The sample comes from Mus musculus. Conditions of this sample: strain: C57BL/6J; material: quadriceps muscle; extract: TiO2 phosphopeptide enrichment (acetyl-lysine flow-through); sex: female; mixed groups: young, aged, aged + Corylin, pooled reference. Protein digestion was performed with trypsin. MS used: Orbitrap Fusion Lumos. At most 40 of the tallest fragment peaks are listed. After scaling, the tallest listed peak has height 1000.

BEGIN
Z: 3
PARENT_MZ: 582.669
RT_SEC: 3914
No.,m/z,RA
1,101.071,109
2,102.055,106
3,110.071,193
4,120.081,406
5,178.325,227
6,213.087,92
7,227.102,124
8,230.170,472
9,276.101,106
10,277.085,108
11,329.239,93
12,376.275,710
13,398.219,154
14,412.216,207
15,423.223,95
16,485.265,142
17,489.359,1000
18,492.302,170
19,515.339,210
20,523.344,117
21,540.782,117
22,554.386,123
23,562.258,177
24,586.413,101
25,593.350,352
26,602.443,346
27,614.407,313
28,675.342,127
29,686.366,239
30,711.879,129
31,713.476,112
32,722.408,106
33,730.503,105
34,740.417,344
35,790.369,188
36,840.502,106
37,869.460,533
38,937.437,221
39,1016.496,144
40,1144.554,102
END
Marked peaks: {"y1+": 376.275, "y2+": 489.359, "y3+": 602.443, "y4+": 730.503, "b1+": 329.239, "b2+": 492.302, "b3+": 593.350, "b4+": 740.417, "b5+": 869.460, "b6+": 1016.496, "b7+": 1144.554, "y4-NH3+": 713.476, "b4-H2O+": 722.408, "int M[+15.9949]Q": 276.101, "int EM[+15.9949]": 277.085, "imm Q": 101.071, "imm E": 102.055, "imm F": 120.081, "whole tag": 230.170}
Call: [+229.1629]-VYTFEM[+15.9949]QIIK[+229.1629] (confidence 99%)
Modified residues: a TMT 6/10/11-plex tag on the N-terminus, oxidation on M6 and a TMT 6/10/11-plex tag on K10; Species: Mus musculus; Measured neutral mass: 1744.985 Da